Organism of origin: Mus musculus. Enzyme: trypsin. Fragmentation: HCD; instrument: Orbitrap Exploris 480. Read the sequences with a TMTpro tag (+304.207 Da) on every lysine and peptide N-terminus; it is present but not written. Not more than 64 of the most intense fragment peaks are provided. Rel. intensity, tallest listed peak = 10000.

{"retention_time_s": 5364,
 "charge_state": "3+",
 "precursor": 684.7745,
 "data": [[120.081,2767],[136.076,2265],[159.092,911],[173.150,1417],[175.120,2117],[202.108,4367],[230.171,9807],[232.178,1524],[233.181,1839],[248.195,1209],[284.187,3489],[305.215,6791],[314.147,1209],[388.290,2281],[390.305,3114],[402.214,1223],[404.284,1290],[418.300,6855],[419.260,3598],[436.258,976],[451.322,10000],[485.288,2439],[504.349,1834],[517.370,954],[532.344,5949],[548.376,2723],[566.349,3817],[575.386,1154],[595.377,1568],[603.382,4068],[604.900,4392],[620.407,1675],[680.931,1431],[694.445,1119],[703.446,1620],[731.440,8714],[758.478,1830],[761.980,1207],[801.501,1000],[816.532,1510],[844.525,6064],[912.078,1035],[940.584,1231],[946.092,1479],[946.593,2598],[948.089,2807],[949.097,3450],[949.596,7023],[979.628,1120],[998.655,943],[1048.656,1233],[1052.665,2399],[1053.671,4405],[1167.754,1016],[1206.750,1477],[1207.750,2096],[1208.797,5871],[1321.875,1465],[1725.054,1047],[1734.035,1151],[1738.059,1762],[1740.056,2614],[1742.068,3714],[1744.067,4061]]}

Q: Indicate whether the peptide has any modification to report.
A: Negative.

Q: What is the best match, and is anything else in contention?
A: INAQLPLKDK [near certain]

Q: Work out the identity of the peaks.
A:
ion	m/z
y1	451.322
b4	731.440
b1	418.300
whole tag	305.215
b5	844.525
b2	532.344
y5	1208.797
y5^2	604.900
b3	603.382
y2	566.349
a1	390.305
a2	504.349
internal PLKD	758.478
a4	703.446
a5	816.532
y6	1321.875
internal NAQ	314.147
a3	575.386
b9^2	801.501
y3	998.655

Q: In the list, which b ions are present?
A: b1, b2, b3, b4, b5 and b9.

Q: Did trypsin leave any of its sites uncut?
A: No cut occurred after K8, so the count is 1.

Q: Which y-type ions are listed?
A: y1, y2, y3, y5 and y6.

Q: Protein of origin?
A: Dephospho-CoA kinase domain-containing protein (Dcakd, Q8BHC4), residues 159 to 168.